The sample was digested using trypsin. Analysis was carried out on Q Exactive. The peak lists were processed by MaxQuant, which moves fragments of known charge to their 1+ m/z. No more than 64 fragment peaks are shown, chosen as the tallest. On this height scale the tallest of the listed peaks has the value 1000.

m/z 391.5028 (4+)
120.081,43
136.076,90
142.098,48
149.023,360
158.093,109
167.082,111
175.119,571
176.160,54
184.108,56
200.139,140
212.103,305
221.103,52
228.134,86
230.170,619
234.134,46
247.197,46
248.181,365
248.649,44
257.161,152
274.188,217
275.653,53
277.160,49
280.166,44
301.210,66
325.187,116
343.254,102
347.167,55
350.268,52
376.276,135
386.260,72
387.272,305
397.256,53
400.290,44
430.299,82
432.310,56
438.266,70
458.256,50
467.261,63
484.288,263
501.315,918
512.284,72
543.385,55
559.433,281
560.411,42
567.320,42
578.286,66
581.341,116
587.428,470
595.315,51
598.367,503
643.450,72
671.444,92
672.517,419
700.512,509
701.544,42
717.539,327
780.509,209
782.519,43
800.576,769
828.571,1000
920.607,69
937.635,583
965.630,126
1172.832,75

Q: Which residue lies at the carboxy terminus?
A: Arginine (R)

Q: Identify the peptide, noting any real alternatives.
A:
  [TMT6plex]-K[TMT6plex]LQHPNIVR | 99%

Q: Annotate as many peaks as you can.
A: 158.09: y1-NH3 | 175.12: y1 | 184.11: int(PN-CO) | 200.14: int(NI-CO) | 212.10: int(PN) | 228.13: int(NI) | 230.17: cleaved tag | 257.16: y2-NH3 | 274.19: y2 | 325.19: int(PNI) | 387.27: y3 | 484.29: y4-NH3 | 501.32: y4 | 559.43: a1 | 581.34: y5-NH3 | 587.43: b1 | 598.37: y5 | 672.52: a2 | 700.51: b2 | 800.58: a3 | 828.57: b3 | 937.64: a4 | 965.63: b4

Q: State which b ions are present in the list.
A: b1, b2, b3 and b4.

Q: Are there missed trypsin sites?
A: 1 missed: after K1.

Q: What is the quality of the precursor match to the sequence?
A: Calculated m/z: 391.5028; error: -0.1 ppm.

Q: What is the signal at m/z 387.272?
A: m/z 387.272 is due to y3, that is, the last 3 residues (IVR), charge 1+.